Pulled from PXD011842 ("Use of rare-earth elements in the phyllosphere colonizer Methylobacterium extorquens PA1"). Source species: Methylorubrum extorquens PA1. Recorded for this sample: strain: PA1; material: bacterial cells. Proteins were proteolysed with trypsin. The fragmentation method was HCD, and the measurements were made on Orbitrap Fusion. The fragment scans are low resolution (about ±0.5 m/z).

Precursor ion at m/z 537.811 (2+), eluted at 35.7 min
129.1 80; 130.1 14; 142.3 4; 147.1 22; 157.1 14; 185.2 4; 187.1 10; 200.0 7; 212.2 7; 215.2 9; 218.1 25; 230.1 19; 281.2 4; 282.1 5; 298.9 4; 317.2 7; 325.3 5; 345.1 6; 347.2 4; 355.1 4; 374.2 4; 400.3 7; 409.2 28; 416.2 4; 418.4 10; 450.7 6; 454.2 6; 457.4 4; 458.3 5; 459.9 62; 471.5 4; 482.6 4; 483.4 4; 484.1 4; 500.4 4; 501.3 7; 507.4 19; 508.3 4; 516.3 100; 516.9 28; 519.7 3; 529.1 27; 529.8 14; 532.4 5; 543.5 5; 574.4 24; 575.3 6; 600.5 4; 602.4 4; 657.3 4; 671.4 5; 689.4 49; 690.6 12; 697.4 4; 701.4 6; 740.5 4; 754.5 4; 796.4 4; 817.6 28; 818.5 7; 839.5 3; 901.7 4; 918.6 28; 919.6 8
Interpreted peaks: 129.1 = a1; 147.1 = y1; 157.1 = b1; 218.1 = y2; 230.1 = a2; 317.2 = y3; 409.2 = y8(2+); 418.4 = y4; 459.9 = y9(2+); 483.4 = b4-H2O; 500.4 = y5-NH3; 501.3 = b4; 529.1 = parent-H2O(2+); 574.4 = y6; 575.3 = y6 isotope; 657.3 = b6; 671.4 = y7-H2O; 689.4 = y7; 690.6 = y7 isotope; 740.5 = b7-H2O; 817.6 = y8; 818.5 = y8 isotope; 839.5 = b8-H2O; 918.6 = y9; 919.6 = y9 isotope
Assignment: [+43.0058]-ITKDGVTVAK 90%
Monoisotopic mass: 1073.6081 Da
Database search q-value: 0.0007
Neutral mass: 1073.607 Da